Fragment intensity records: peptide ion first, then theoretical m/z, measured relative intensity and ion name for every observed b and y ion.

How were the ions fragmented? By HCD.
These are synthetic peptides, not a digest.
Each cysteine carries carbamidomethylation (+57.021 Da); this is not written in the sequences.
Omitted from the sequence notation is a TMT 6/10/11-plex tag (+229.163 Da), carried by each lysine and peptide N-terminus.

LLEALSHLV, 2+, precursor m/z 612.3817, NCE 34
[
231.170|8 y2
343.254|4 b1
368.229|12 y3
455.261|6 y4
456.338|4 b2
497.300|100 b7²⁺
553.842|38 b8²⁺
568.345|2 y5
585.381|12 b3
639.382|1 y6
656.418|25 b4
769.502|31 b5
856.534|86 b6
993.593|5 b7
]

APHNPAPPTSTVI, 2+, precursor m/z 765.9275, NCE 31
[
231.170|4 y2
301.207|7 b1
409.230|25 b6²⁺
457.756|9 b7²⁺
535.319|10 b3
556.806|8 b9²⁺
600.322|6 b10²⁺
617.350|3 y6
649.362|26 b4
650.846|12 b11²⁺
700.380|13 b12²⁺
714.403|69 y7
746.415|6 b5
817.452|100 b6
882.493|4 y9
914.505|1 b7
1300.685|1 b11
]

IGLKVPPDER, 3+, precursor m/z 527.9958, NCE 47
[
175.119|46 y1
304.162|100 y2
343.254|10 b1
400.276|13 b2
419.188|2 y3
435.812|37 b4²⁺
485.347|14 b5²⁺
513.360|10 b3
516.241|3 y4
613.294|13 y5
620.367|1 y9²⁺
639.913|3 b8²⁺
712.362|2 y6
870.618|2 b4
]

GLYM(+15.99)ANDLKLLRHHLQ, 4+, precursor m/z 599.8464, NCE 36
[
147.076|50 y1
260.160|19 y2
287.192|6 b1
397.219|11 y3
400.276|50 b2
458.777|3 y7²⁺
462.968|6 y9³⁺
501.310|3 y10³⁺
534.278|3 y4
563.004|3 y12³⁺
563.339|100 b3
621.702|11 b12³⁺
637.406|19 y8²⁺
667.389|25 b13³⁺
690.379|6 y5
693.948|19 y9²⁺
704.065|17 y15³⁺
710.374|17 b4
713.075|22 b14³⁺
740.915|3 b9²⁺
751.462|25 y10²⁺
781.412|6 b5
803.464|6 y6
808.483|19 y11²⁺
844.002|17 y12²⁺
853.999|3 b11²⁺
916.548|6 y7
917.520|6 y13²⁺
1000.579|3 b13²⁺
1010.481|6 b7
]

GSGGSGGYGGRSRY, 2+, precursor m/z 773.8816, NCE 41
[
287.192|26 b1
338.182|18 y2
374.224|29 b2
425.214|24 y3
431.245|13 b3
488.267|21 b4
561.778|32 b11²⁺
575.299|18 b5
605.294|16 b12²⁺
632.320|21 b6
683.345|100 b13²⁺
689.342|34 b7
852.405|29 b8
909.426|18 b9
966.448|13 b10
1209.581|18 b12
]